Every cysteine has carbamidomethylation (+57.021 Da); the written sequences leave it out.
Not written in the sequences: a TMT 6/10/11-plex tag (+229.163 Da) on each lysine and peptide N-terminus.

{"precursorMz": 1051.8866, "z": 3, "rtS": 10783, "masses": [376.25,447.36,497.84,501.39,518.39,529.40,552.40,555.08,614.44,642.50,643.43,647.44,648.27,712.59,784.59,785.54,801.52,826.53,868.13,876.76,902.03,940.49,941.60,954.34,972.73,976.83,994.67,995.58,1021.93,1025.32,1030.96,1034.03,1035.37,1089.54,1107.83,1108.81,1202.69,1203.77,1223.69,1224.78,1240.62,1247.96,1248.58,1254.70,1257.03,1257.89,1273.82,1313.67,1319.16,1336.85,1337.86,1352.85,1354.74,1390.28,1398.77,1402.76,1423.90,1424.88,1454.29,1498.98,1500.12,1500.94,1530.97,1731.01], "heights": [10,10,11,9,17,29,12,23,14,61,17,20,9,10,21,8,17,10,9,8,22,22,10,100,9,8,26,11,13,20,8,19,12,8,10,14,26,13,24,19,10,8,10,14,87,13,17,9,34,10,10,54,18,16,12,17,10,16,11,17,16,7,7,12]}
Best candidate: T[Formyl]GLIPSNYVAEQAESIDNPLHEAAK (more likely than not, 75%) or TGLIPS[Formyl]NYVAEQAESIDNPLHEAAK (less likely, 10%) or something unlisted (less likely, 15%)
Positional isomers that this scan does not fully resolve.
Protein: Osteoclast-stimulating factor 1 (OSTF1, Q92882) | Position in protein: 58-82 | Protein's organism: Homo sapiens
Peaks accounted for (best match): 376.25: y1; 447.36: y2; 497.84: y7^2+; 501.39: a3 or y3-17; 518.39: y3; 529.40: b3; 555.08: y8^2+; 614.44: a4; 642.50: b4; 643.43: b4 M+1; 647.44: y4; 648.27: y4 M+1; 712.59: y11^2+; 784.59: y5; 785.54: y5 M+1; 801.52: b13^2+; 826.53: b6; 876.76: y14^2+; 940.49: b7; 941.60: b7 M+1; 976.83: y16^2+; 994.67: y7; 995.58: y7 M+1; 1107.83: y18^2+; 1108.81: y8; 1202.69: b9; 1203.77: b9 M+1; 1223.69: y9; 1224.78: y9 M+1; 1257.03: y21^2+; 1273.82: b10; 1336.85: y10; 1337.86: y10 M+1; 1402.76: b11; 1423.90: y11; 1530.97: b12; 1731.01: b14

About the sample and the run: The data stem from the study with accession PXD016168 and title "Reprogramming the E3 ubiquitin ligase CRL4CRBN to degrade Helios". The sample was obtained from Homo sapiens. Sample conditions: run type: fraction series; strain: Jurkat; material: cells; health: T-cell acute lymphoblastic leukemia cell line; time: 4 hours; tmt channels: vehicle (DMSO) x3, ALV1 1 µM, ALV2 1 µM; fraction: 18. The protease used was trypsin. Recorded with CID fragmentation (instrument: Orbitrap Fusion Lumos). MS2 resolution: low (0.5 m/z tolerance).